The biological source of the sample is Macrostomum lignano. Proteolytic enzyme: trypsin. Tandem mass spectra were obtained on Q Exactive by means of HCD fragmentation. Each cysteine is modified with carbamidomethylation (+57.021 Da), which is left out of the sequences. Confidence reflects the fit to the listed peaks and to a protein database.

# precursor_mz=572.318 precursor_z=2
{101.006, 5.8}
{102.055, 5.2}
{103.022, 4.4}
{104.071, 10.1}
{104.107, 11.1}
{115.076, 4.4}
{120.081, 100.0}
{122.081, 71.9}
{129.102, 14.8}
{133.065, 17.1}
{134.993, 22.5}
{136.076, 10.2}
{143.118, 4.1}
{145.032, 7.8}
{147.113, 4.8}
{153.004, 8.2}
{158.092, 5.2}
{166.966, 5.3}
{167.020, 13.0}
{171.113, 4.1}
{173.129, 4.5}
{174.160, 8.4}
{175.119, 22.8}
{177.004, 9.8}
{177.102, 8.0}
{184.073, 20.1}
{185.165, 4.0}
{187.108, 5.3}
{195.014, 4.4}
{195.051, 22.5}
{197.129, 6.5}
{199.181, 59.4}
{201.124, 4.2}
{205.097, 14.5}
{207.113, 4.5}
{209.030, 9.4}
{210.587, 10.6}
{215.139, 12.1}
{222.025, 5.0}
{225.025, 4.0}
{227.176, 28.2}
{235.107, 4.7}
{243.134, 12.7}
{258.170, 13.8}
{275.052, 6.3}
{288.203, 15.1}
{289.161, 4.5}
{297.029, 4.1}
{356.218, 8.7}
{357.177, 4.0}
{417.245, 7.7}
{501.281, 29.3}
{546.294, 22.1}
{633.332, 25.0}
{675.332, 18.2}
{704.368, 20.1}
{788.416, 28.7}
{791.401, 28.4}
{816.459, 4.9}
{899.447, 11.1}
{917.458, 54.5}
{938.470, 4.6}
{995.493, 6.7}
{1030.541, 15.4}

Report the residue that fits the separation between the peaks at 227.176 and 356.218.
The distance between the peaks is 129.042, which fits the residue mass of glutamate (E), 129.043.

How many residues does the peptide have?
Residue count: 9.

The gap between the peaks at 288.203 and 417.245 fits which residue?
The gap comes to 129.042. The residue that fits is glutamate (E), residue mass 129.043.

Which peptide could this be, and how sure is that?
ILELEEELR
Est. probability: 0.99
Runners-up: n/a

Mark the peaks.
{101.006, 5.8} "unassigned"
{102.055, 5.2} "E immonium"
{103.022, 4.4} "unassigned"
{104.071, 10.1} "unassigned"
{104.107, 11.1} "unassigned"
{115.076, 4.4} "unassigned"
{120.081, 100.0} "unassigned"
{122.081, 71.9} "unassigned"
{129.102, 14.8} "unassigned"
{133.065, 17.1} "unassigned"
{134.993, 22.5} "unassigned"
{136.076, 10.2} "unassigned"
{143.118, 4.1} "unassigned"
{145.032, 7.8} "unassigned"
{147.113, 4.8} "unassigned"
{153.004, 8.2} "unassigned"
{158.092, 5.2} "y1-NH3"
{166.966, 5.3} "unassigned"
{167.020, 13.0} "unassigned"
{171.113, 4.1} "unassigned"
{173.129, 4.5} "unassigned"
{174.160, 8.4} "unassigned"
{175.119, 22.8} "y1"
{177.004, 9.8} "unassigned"
{177.102, 8.0} "unassigned"
{184.073, 20.1} "unassigned"
{185.165, 4.0} "unassigned"
{187.108, 5.3} "unassigned"
{195.014, 4.4} "unassigned"
{195.051, 22.5} "unassigned"
{197.129, 6.5} "unassigned"
{199.181, 59.4} "a2"
{201.124, 4.2} "unassigned"
{205.097, 14.5} "unassigned"
{207.113, 4.5} "unassigned"
{209.030, 9.4} "unassigned"
{210.587, 10.6} "unassigned"
{215.139, 12.1} "unassigned"
{222.025, 5.0} "unassigned"
{225.025, 4.0} "unassigned"
{227.176, 28.2} "b2"
{235.107, 4.7} "unassigned"
{243.134, 12.7} "unassigned"
{258.170, 13.8} "unassigned"
{275.052, 6.3} "unassigned"
{288.203, 15.1} "y2"
{289.161, 4.5} "unassigned"
{297.029, 4.1} "unassigned"
{356.218, 8.7} "b3"
{357.177, 4.0} "unassigned"
{417.245, 7.7} "y3"
{501.281, 29.3} "unassigned"
{546.294, 22.1} "y4"
{633.332, 25.0} "unassigned"
{675.332, 18.2} "y5"
{704.368, 20.1} "unassigned"
{788.416, 28.7} "y6"
{791.401, 28.4} "unassigned"
{816.459, 4.9} "unassigned"
{899.447, 11.1} "y7-H2O"
{917.458, 54.5} "y7"
{938.470, 4.6} "unassigned"
{995.493, 6.7} "unassigned"
{1030.541, 15.4} "y8"

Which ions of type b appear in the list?
b2 and b3.

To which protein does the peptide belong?
WD_REPEATS_REGION domain-containing protein (A0A1I8I8G6), residues 1329 to 1337 (shared; other genes: 10).